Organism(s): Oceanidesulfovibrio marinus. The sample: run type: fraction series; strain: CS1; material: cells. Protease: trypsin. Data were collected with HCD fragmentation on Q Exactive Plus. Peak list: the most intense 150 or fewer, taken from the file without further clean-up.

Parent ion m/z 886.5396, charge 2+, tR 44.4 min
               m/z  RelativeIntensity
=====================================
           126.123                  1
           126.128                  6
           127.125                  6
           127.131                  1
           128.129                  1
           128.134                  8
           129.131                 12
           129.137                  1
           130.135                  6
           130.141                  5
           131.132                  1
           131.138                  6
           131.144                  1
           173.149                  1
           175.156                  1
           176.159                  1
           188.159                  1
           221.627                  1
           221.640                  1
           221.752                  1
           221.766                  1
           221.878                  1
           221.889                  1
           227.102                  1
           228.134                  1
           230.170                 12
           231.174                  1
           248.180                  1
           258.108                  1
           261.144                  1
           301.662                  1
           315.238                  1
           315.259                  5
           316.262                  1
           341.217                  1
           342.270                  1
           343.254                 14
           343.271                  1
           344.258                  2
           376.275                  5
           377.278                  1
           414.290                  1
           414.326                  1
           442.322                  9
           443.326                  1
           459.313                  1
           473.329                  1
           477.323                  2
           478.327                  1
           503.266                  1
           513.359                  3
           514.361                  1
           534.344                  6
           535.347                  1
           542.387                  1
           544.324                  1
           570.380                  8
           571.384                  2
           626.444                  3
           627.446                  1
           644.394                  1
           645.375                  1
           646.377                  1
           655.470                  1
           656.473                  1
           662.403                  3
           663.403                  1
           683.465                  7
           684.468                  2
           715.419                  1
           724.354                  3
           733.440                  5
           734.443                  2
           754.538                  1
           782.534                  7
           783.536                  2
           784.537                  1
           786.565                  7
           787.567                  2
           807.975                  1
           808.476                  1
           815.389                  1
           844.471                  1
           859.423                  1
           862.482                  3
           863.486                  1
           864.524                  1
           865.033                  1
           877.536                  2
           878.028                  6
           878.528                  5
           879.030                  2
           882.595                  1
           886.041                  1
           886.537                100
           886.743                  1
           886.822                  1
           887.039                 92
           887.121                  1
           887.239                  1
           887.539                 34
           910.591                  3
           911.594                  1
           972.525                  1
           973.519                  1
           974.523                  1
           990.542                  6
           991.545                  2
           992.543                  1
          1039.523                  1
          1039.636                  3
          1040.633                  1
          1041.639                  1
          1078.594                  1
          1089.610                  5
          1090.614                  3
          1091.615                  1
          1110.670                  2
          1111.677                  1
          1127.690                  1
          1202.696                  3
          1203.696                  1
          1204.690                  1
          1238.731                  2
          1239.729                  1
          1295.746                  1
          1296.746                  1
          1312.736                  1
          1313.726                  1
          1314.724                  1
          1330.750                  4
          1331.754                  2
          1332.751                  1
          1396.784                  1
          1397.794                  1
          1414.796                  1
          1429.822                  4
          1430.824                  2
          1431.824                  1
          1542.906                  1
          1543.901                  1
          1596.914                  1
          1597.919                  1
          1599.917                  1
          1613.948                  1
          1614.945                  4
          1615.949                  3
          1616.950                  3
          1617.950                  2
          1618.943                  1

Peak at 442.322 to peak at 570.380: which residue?
Gap of 128.058 observed, consistent with residue mass 128.059 for glutamine (Q).

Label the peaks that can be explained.
376.275 -> y1 | 477.323 -> y2 | 534.344 -> y3 | 662.403 -> y4 | 733.440 -> y5 | 862.482 -> y6 | 990.542 -> y7 | 1089.610 -> y8 | 1202.696 -> y9 | 1330.750 -> y10 | 1429.822 -> y11 | 715.419 -> y11++ | 343.254 -> b1 | 442.322 -> b2 | 570.380 -> b3 | 683.465 -> b4 | 782.534 -> b5 | 910.591 -> b6 | 1039.636 -> b7 | 1110.670 -> b8 | 1238.731 -> b9 | 1295.746 -> b10 | 459.313 -> y2-H2O | 644.394 -> y4-H2O | 645.375 -> y4-NH3 | 844.471 -> y6-H2O | 972.525 -> y7-H2O | 973.519 -> y7-NH3 | 1312.736 -> y10-H2O | 1313.726 -> y10-NH3 | 315.259 -> a1 | 414.326 -> a2 | 542.387 -> a3 | 655.470 -> a4 | 754.538 -> a5 | 882.595 -> a6 | 877.536 -> precursor-H2O++ | 878.028 -> precursor-NH3++ | 886.537 -> precursor++ | 228.134 -> int. VQ | 258.108 -> int. QE | 341.217 -> int. VQL | 230.170 -> tag ion | 126.123 -> reporter | 126.128 -> reporter | 127.125 -> reporter | 127.131 -> reporter | 128.129 -> reporter | 128.134 -> reporter | 129.131 -> reporter | 129.137 -> reporter | 130.135 -> reporter | 130.141 -> reporter | 131.132 -> reporter | 131.138 -> reporter | 131.144 -> reporter | 231.174 -> tag ion isotope | 316.262 -> a1 isotope | 344.258 -> b1 isotope | 377.278 -> y1 isotope | 443.326 -> b2 isotope | 478.327 -> y2 isotope | 535.347 -> y3 isotope | 571.384 -> b3 isotope | 646.377 -> y4-NH3 isotope | 656.473 -> a4 isotope | 663.403 -> y4 isotope | 684.468 -> b4 isotope | 734.443 -> y5 isotope | 783.536 -> b5 isotope | 784.537 -> b5 2nd isotope | 863.486 -> y6 isotope | 878.528 -> precursor-NH3++ isotope | 879.030 -> precursor-NH3++ 2nd isotope | 887.039 -> precursor++ isotope | 887.539 -> precursor++ 2nd isotope | 911.594 -> b6 isotope | 974.523 -> y7-NH3 isotope | 991.545 -> y7 isotope | 992.543 -> y7 2nd isotope | 1040.633 -> b7 isotope | 1041.639 -> b7 2nd isotope | 1090.614 -> y8 isotope | 1091.615 -> y8 2nd isotope | 1111.677 -> b8 isotope | 1203.696 -> y9 isotope | 1204.690 -> y9 2nd isotope | 1239.729 -> b9 isotope | 1296.746 -> b10 isotope | 1314.724 -> y10-NH3 isotope | 1331.754 -> y10 isotope | 1332.751 -> y10 2nd isotope | 1430.824 -> y11 isotope | 1431.824 -> y11 2nd isotope

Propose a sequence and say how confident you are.
[TMT6plex]-IVQLVQEAQGTK[TMT6plex] - 0.99

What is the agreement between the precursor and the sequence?
Referenced to the computed m/z of 886.5377, the error is +2.1 ppm.

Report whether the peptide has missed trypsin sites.
None.